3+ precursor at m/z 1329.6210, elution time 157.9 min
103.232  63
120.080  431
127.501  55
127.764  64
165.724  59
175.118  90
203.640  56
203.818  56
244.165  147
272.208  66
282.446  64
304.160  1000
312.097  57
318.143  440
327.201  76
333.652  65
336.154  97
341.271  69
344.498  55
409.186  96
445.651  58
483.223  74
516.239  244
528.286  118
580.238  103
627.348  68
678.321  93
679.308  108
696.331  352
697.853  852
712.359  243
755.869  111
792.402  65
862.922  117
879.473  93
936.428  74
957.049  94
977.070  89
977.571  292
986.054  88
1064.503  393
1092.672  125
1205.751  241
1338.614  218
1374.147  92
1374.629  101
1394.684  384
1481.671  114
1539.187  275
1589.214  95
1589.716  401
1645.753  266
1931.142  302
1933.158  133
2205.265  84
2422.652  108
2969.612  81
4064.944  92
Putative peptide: STFFNVLTN[Deamidated]SQASAENFPFC[Carbamidomethyl]TIDPNESRVPVPDER (moderate) or STFFNVLTNSQ[Deamidated]ASAENFPFC[Carbamidomethyl]TIDPNESRVPVPDER (very weak)
Source protein: Obg-like ATPase 1 (OLA1, Q9NTK5)
Organism: Homo sapiens
Ions assigned (first sequence): 175.118 -> y1, 304.160 -> y2, 516.239 -> y4, 712.359 -> y6, 1394.684 -> y12, 697.853 -> y12^2, 1064.503 -> y18^2, 1338.614 -> y23^2, 1374.147 -> y24^2, 1481.671 -> y26^2, 1539.187 -> y27^2, 1589.716 -> y28^2, 336.154 -> b3, 483.223 -> b4, 696.331 -> b6, 318.143 -> b3-H2O, 580.238 -> b5-NH3, 678.321 -> b6-H2O, 679.308 -> b6-NH3, 327.201 -> int(NVL), 409.186 -> int(FFN), 120.080 -> Imm-F

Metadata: The biological source of the sample is Homo sapiens. Sample details: method: strong cation exchange fractionation; extract: strong cation exchange peptide fraction; fraction: SCX fraction X. Protein cleavage by trypsin. The method of fragmentation was HCD.